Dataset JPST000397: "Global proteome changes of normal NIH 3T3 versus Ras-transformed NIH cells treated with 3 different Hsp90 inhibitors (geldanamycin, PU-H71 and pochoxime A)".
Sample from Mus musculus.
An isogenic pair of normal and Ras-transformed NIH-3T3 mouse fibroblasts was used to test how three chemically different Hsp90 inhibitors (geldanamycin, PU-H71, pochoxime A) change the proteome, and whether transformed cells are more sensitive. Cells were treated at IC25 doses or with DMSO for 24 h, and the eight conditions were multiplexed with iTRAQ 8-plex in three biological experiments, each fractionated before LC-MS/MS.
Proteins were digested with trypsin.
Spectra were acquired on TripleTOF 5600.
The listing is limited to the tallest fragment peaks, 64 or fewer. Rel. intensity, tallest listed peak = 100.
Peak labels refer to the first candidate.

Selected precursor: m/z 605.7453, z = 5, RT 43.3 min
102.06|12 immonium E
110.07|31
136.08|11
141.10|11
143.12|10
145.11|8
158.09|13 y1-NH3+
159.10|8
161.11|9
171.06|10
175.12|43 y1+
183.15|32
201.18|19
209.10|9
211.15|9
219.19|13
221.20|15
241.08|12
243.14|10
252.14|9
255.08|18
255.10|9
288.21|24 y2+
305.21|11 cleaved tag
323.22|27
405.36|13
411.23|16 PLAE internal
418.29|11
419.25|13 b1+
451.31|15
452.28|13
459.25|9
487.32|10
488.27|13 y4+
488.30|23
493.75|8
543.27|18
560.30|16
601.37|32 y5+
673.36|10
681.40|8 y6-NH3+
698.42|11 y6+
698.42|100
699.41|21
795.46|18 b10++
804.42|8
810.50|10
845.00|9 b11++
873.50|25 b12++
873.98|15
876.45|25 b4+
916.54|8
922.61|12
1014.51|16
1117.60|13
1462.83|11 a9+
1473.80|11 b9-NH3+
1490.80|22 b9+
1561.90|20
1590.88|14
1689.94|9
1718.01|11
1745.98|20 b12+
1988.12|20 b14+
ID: (+304.21)-NRWDRPLFTVVGLEEPLPLAEIR, almost certain, 99%
Modifications: an iTRAQ 8-plex tag on the N-terminus; Chemical formula: C132[13C]7H222N37[15N]O37; Calculated monoisotopic mass: 3023.6863 Da; Bond coverage: 12 of 22; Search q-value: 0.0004; Source protein: Protein KTI12 homolog (Kti12, Q9D1R2); Precursor neutral mass: 3023.690 Da; Stretches of unproven order: R2-D4, R5-T9, L13-E14, E15-L17, A20-E21